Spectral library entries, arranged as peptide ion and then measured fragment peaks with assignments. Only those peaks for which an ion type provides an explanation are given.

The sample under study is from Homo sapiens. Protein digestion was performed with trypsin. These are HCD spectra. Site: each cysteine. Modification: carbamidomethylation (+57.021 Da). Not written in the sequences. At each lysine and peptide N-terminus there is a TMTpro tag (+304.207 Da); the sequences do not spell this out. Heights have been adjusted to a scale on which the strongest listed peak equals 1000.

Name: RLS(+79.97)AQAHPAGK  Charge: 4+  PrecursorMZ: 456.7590
305.213:706 intact tag
338.719:433 y4++
421.761:193 b5-H3PO4++
451.319:1000 y1
470.750:232 b5++
490.328:284 y2-H2O
506.268:194 b6++
508.340:977 y2
525.809:392 b7-H3PO4++
574.797:245 b7++
579.376:721 y3
676.429:164 y4
Conf.: 99%